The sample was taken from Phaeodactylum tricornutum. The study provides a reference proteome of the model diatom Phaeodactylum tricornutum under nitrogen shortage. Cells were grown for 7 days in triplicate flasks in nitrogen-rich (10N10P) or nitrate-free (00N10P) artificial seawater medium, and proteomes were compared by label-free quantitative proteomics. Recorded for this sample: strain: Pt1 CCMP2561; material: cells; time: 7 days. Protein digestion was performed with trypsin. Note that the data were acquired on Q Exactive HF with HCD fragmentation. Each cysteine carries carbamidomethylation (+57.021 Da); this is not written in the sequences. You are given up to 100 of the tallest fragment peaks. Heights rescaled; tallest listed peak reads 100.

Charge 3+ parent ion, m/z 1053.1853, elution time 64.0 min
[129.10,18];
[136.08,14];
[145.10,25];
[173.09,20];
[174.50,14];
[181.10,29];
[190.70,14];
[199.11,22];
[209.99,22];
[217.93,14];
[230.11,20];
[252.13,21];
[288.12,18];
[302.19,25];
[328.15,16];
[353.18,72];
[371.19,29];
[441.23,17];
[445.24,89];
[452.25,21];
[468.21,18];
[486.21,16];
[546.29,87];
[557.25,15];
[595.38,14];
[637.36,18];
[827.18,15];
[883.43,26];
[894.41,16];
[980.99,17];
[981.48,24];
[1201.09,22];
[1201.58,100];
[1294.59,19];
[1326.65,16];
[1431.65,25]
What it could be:
1) TADPTATVPTELPVPHVHAAEGSFADTPNSK (prob. 0.90)
Calculated mass: 3156.5364 Da
Matched intensity: 49%
Bond coverage: 9 of 30
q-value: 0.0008
Protein: 2-oxoacid dehydrogenase acyltransferase catalytic domain-containing protein (PTTT1_LOCUS40172, A0A8J9TUD3)
Location: 1-31
Taxon: Phaeodactylum tricornutum
Measured neutral mass: 3156.534 Da
Stretches of unproven order: T1-A2, P4-A6, T7-V8, P9-L12, P13-V17, A19-D26, P28-K31
Peak annotations:
- 445.24: y4
- 546.29: y5 +T
- 1294.59: y13
- 1431.65: y14 +H
- 980.99: y19++
- 1201.09: y23++
- 173.09: b2 +TA
- 288.12: b3 +D
- 557.25: b6 +PTA
- 129.10: y1-H2O
- 468.21: b5-H2O
- 145.10: a2
- 328.15: internal-PTE
- 371.19: internal-PTAT
- 441.23: internal-PTEL
- 637.36: internal-PTELPV
- 981.48: y19++ isotope